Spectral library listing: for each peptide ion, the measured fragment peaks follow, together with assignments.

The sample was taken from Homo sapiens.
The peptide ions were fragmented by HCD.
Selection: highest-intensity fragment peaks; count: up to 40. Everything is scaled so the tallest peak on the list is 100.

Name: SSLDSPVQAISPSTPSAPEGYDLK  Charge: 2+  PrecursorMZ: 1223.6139
169.135 <11>
260.198 <11> = y2
325.189 <39> = internal PVQ
375.227 <11> = y3
396.226 <32> = internal PVQA
472.206 <9> = b5-H2O
483.261 <12>
490.219 <14> = b5
509.309 <17> = internal PVQAI
562.218 <13> = internal PEGYD
595.314 <18> = y5
596.341 <25> = internal PVQAIS
668.326 <11> = b7-H2O
686.337 <10> = b7
797.379 <9> = b8-NH3
798.393 <9>
814.390 <15> = b8
821.409 <84> = y7
867.427 <17> = b9-H2O
885.436 <33> = b9
892.452 <14> = y8
979.498 <11>
980.511 <13> = b10-H2O
998.517 <23> = b10
999.523 <24> = b10 13C
1076.534 <68> = y10
1085.552 <9> = b11
1086.555 <12> = b11 13C
1177.582 <10> = y11
1178.580 <11> = y11 13C
1225.683 <11>
1265.622 <10>
1361.666 <67> = y13
1362.669 <100> = y13 13C
1448.700 <60> = y14
1449.704 <97> = y14 13C
1561.790 <17> = y15
1562.789 <24> = y15 13C
1632.833 <11> = y16
1633.828 <18> = y16 13C
How sure: 99%

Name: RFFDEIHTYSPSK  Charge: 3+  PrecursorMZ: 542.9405
110.072 <77> = imm. H
120.082 <12> = imm. F
129.103 <56> = y1-H2O
130.087 <32> = y1-NH3
136.077 <34> = imm. Y
147.114 <33> = y1
175.120 <8>
185.093 <9> = internal SP
209.105 <13>
234.146 <12> = y2
244.167 <15>
251.152 <12> = internal IH
315.042 <14>
331.200 <37> = y3
401.201 <24>
410.207 <29> = y7(2+)
418.233 <18> = y4
457.743 <9> = y8-H2O(2+)
473.236 <30> = b7(2+)
501.753 <10>
514.755 <19> = b8-H2O(2+)
523.761 <27> = b8(2+)
531.268 <11> = y9(2+)
536.936 <50> = prec-H2O(3+)
552.298 <10>
566.276 <56> = b4
581.298 <17> = y5
582.292 <18>
596.287 <14> = b9-H2O(2+)
630.798 <10>
639.803 <33> = b10-H2O(2+)
648.808 <23> = b10(2+)
667.326 <14> = a5
682.345 <54> = y6
695.319 <100> = b5
740.852 <9> = b12(2+)
780.408 <16> = a6
808.404 <76> = b6
819.405 <17> = y7
945.463 <9> = b7
How sure: 99%